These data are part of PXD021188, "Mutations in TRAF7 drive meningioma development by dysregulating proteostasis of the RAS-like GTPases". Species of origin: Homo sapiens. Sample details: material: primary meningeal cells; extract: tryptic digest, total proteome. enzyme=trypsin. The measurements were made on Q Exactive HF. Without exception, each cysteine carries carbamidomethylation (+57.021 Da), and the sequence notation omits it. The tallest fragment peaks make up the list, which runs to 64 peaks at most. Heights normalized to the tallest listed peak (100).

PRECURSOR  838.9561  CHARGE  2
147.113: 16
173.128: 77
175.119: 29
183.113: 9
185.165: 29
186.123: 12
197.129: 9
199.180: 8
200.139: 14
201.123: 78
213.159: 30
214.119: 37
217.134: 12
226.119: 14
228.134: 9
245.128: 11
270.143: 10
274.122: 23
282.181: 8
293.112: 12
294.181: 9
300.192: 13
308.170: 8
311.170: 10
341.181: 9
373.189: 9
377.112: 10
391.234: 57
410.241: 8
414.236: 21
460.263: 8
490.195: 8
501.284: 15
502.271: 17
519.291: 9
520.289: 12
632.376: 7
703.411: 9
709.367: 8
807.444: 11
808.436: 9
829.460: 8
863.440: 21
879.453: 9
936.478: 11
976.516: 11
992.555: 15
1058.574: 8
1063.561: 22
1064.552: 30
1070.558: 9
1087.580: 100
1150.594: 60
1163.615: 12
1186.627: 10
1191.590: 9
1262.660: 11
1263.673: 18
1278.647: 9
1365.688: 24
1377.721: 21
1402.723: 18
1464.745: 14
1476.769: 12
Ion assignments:
147.113	y1
294.181	y2
391.234	y3
519.291	y4
632.376	y5
703.411	y6
863.440	y7
1063.561	y9
1150.594	y10
1263.673	y11
1377.721	y12
201.123	b2
300.192	b3
414.236	b4
501.284	y4-H2O
502.271	y4-NH3
183.113	b2-H2O
282.181	b3-H2O
173.128	a2
186.123	internal VN-CO
200.139	internal NI-CO
214.119	internal VN
217.134	internal PF-CO
226.119	internal QP
228.134	internal NI
245.128	internal PF
274.122	internal LC
373.189	internal QPF
410.241	internal ALQP
Rank 1: TVVNISSLCALQPFK (prob. 0.99)
Calculated mass: 1675.8967 Da
Cleavages seen: 12 of 14
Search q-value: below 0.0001
From protein: Sepiapterin reductase (SPR, P35270)
Organism: Homo sapiens
Observed mass: 1675.898 Da